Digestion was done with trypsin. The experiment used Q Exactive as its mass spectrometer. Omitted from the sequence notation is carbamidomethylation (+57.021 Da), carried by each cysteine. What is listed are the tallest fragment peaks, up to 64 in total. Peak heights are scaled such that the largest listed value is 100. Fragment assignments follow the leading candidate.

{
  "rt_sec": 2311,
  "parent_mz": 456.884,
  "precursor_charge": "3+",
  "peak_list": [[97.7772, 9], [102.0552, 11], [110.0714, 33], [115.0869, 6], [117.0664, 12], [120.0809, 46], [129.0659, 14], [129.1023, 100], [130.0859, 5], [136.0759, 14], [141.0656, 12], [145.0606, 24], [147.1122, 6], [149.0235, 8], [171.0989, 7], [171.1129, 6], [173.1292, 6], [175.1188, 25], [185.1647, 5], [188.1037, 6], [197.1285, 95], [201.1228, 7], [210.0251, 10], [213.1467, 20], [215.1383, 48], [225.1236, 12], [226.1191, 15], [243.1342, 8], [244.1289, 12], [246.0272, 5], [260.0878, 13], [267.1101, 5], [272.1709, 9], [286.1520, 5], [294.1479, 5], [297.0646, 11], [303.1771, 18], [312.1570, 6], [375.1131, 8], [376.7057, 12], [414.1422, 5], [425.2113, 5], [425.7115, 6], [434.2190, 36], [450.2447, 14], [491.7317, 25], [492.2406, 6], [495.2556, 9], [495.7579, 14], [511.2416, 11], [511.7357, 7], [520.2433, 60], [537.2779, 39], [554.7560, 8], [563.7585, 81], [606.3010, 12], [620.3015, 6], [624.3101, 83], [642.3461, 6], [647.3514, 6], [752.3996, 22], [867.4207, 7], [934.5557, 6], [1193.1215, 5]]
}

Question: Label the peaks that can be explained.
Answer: y(1) +R = 175.1188, y(2) +Q = 303.1771, y(3) +F = 450.2447, y(4) +S = 537.2779, y(5) +S = 624.3101, y(6) +K = 752.3996, y(6)++ = 376.7057, y(7)++ +D = 434.2190, y(8)++ +D = 491.7317, y(9)++ +G = 520.2433, y(10)++ +S = 563.7585, y(11)++ +L = 620.3015, b(2) +EL = 243.1342, y(2)-NH3 = 286.1520, y(5)-H2O = 606.3010, y(7)-H2O++ = 425.2113, y(9)-H2O++ = 511.2416, y(10)-H2O++ = 554.7560, b(2)-H2O = 225.1236, b(3)-H2O = 312.1570, a(1) = 102.0552, a(2) = 215.1383, internal SG-CO = 117.0664, internal SG = 145.0606, internal LS-CO = 173.1292, internal LS = 201.1228, internal DK = 244.1289, internal SGD = 260.0878, internal SGDD = 375.1131, imm F = 120.0809

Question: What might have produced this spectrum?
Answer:
1. ELSGDDKSSFQR (99%)

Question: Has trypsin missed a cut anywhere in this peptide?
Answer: The enzyme failed to cut after K7, giving a count of 1.

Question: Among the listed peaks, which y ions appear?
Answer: y1, y2, y3, y4, y5, y6, y7, y8, y9, y10 and y11.